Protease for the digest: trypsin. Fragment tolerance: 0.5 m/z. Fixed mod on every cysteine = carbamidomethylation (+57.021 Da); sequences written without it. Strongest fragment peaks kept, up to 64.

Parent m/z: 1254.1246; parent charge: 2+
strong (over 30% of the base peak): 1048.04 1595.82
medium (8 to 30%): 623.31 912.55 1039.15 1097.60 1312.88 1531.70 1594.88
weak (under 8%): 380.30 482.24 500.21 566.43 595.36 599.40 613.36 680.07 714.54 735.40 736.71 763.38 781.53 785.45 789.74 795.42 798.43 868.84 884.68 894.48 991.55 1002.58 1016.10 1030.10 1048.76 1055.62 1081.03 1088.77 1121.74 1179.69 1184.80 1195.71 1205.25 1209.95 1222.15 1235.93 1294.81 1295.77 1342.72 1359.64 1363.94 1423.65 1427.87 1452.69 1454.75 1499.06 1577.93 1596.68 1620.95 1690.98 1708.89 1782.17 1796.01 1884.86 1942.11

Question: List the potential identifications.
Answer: ITVVPSDSIPADQEGM[Oxidation]DIGPNTVK[Label:13C(6)15N(2)] (very strong)

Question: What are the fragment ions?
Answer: y5 at 566.43, y6 at 623.31, y13²⁺ at 714.54, y7 at 736.71, b8-H2O at 781.53, y15²⁺ at 798.43, b9-H2O at 894.48, b9 at 912.55, b10-H2O at 991.55, y20-H2O²⁺ at 1039.15, y20²⁺ at 1048.04, y10 at 1055.62, y21²⁺ at 1097.60, y11 at 1184.80, b12 at 1195.71, y12-H2O at 1294.81, y12 at 1312.88, y13 at 1427.87, y15-H2O at 1577.93, y15 at 1595.82, y15+i at 1596.68, y16-H2O at 1690.98, y16 at 1708.89, y17 at 1796.01, b18 at 1884.86, b19 at 1942.11

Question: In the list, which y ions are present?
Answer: y5, y6, y7, y10, y11, y12, y13, y15, y16, y17, y20 and y21.

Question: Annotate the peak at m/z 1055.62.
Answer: The identity of the m/z 1055.62 peak is y10: the last 10 residues (GMDIGPNTVK), charge 1+.